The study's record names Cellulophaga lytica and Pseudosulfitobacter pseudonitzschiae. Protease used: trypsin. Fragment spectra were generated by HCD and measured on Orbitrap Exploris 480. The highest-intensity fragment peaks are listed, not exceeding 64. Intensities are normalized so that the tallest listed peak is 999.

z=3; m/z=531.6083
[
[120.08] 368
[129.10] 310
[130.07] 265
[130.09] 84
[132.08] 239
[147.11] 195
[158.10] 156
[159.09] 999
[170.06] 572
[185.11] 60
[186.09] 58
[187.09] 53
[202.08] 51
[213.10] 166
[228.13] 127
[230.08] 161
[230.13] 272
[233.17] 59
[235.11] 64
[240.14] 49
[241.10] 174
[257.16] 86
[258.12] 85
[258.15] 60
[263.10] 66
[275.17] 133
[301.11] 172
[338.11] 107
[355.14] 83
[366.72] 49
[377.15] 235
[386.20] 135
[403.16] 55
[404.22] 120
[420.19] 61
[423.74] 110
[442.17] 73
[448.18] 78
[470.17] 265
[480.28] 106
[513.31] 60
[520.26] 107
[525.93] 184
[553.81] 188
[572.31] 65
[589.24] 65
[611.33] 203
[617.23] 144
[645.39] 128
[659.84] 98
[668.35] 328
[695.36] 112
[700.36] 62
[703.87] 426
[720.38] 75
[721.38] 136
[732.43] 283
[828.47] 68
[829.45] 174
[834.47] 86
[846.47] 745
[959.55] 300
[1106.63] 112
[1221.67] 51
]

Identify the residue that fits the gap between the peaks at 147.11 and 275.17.
gap=128.06; residue=glutamine (Q); residue mass=128.06

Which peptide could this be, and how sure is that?
1) WANDFINSLKEQK, probability 99%

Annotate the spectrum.
159.09	immonium W
846.47	y7
703.87	y12 2+
120.08	immonium F
668.35	y11 2+
129.10	y1-H2O
959.55	y8
732.43	y6
230.13	a2
470.17	b4-NH3
377.15	int NDF
611.33	y10 2+
147.11	y1
553.81	y9 2+
525.93	prec-NH3 3+
829.45	y7-NH3
301.11	int AND
230.08	int ND
617.23	b5-NH3
386.20	y3-H2O
275.17	y2
645.39	y5
228.13	int IN
404.22	y3
1106.63	y9
695.36	y12-NH3 2+
423.74	y7 2+
480.28	y8 2+
659.84	y11-NH3 2+
257.16	y2-H2O
258.12	b2
130.09	y1-NH3
355.14	b3-NH3
448.18	int ANDF
263.10	int DF
235.11	int DF-CO
186.09	int AN
202.08	int NS
366.72	y6 2+